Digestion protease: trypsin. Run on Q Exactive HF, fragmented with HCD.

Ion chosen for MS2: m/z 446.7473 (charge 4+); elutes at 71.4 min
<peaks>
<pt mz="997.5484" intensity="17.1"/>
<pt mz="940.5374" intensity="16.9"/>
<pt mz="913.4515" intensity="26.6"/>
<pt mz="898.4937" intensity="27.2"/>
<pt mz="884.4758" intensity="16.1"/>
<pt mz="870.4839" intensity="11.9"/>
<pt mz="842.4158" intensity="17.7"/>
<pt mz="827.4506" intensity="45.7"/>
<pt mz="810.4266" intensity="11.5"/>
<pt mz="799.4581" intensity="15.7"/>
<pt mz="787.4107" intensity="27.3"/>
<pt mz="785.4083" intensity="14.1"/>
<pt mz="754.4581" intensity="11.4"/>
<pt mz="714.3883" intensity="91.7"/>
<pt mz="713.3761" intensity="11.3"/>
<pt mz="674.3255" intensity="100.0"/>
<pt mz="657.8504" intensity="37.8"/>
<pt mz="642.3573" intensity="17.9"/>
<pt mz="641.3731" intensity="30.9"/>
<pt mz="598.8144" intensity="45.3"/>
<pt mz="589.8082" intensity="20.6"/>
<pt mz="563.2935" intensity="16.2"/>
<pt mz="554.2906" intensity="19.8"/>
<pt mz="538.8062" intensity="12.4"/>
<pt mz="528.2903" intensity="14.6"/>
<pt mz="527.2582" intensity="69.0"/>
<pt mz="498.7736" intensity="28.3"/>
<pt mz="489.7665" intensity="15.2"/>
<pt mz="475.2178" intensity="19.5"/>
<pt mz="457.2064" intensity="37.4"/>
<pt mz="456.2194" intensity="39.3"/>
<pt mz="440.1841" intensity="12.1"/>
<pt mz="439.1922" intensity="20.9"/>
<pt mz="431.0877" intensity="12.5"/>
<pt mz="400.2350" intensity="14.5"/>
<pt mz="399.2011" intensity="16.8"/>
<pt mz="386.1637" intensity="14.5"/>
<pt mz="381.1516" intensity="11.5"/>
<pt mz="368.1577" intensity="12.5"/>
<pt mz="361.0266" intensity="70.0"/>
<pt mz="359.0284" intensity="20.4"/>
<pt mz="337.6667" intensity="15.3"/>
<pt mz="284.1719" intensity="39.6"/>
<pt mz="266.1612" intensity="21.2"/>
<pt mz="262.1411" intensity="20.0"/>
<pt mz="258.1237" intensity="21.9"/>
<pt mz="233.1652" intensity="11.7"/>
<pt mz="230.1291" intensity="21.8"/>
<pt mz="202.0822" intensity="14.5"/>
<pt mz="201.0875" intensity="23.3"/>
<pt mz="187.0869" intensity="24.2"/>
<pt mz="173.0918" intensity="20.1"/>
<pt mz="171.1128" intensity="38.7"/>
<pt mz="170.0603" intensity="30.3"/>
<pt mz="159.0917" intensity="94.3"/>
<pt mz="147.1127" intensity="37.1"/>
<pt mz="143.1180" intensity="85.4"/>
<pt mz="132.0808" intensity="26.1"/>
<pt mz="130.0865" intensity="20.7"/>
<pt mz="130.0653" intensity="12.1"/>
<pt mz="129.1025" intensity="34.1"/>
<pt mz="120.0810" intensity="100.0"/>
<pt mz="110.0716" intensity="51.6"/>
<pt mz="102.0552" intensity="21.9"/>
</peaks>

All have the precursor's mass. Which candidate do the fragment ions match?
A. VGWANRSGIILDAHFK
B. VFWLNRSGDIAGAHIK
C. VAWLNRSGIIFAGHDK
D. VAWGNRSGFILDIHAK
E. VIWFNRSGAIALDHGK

C, i.e. VAWLNRSGIIFAGHDK.

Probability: 0.99
Ions assigned: H immonium 110.0716; F immonium 120.0810; y1-18 129.1025; y1-17 130.0865; a2 143.1180; y1 147.1127; W immonium 159.0917; b2 171.1128; internal AW-28 230.1291; internal AW 258.1237; y2 262.1411; y6(2+) 337.6667; internal AGHD 381.1516; y3 399.2011; y4-17 439.1922; y4 456.2194; y5 527.2582; y12(2+) 657.8504; y6 674.3255; y13(2+) 714.3883; y7 787.4107; a7 799.4581; b7-17 810.4266; b7 827.4506; b8 884.4758; b9 997.5484